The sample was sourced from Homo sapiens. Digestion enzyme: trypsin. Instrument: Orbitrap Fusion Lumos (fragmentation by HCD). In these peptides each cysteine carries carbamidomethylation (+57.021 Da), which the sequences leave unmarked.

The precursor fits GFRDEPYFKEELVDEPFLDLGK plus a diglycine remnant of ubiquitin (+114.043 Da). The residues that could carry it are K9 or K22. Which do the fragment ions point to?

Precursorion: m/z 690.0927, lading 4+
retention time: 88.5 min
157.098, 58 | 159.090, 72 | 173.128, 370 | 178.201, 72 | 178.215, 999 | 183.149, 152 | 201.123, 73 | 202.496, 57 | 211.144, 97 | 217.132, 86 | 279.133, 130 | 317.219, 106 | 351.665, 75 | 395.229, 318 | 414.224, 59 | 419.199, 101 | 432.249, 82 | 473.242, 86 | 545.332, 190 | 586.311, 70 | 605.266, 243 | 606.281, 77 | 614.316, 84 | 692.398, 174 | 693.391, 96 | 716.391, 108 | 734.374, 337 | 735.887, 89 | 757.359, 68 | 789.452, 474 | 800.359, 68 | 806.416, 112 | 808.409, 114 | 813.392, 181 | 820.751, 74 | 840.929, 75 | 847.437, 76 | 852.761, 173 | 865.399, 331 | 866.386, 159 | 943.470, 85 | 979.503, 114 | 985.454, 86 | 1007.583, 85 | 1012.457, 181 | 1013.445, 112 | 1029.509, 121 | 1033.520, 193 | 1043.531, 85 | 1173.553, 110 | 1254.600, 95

K9 is the site: GFRDEPYFK[GG]EELVDEPFLDLGK. Evidence: y7(2+) at 395.229, y7 at 789.452 and y9 at 1033.520. Fits K9. Does not fit K22.

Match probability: 99%
Assigned peaks: 789.452 y7; 865.399 b7; 395.229 y7(2+); 605.266 b5; 1033.520 y9; 545.332 y5; 813.392 b12(2+); 1012.457 b8; 692.398 y6; 317.219 y3; 1254.600 b9; 473.242 PFLD internal; 614.316 K[GG]EEL internal; 432.249 y4; 351.665 b6(2+)